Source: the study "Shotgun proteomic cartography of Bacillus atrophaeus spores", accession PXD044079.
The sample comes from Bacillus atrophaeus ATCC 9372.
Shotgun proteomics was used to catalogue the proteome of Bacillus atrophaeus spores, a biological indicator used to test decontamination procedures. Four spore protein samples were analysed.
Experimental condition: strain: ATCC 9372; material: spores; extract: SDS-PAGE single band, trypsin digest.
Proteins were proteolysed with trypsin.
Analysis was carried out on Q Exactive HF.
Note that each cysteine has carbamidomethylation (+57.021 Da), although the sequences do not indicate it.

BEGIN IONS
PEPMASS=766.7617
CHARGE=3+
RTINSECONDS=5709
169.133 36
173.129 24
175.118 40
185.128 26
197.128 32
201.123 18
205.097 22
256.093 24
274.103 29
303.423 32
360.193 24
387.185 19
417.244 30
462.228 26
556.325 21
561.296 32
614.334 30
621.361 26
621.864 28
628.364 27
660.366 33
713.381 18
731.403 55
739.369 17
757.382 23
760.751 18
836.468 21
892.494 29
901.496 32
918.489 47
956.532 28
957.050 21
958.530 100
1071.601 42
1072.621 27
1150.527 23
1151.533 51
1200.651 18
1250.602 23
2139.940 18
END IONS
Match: GTDIKLGEGVKELGGLAVVGTER (prob. 0.99)
Calculated mass: 2297.2591 Da | Mass error: +1.8 ppm | Explained intensity: 53% | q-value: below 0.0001 | Neutral mass: 2297.263 Da | Residues whose order the peaks leave open: G1-D3, G7-K11, G15-L16, G20-E22
What each peak is: 958.530 -> y10; 731.403 -> y7; 1071.601 -> y11; 175.118 -> y1; 660.366 -> y6; 561.296 -> y5; 901.496 -> y9; 614.334 -> b12++; 892.494 -> y18++; 274.103 -> b3; 956.532 -> y19++; 628.364 -> b6; 185.128 -> internal-LA; 462.228 -> y4; 256.093 -> b3-H2O; 387.185 -> b4; 713.381 -> y7-H2O; 760.751 -> precursor-H2O+++; 1200.651 -> y12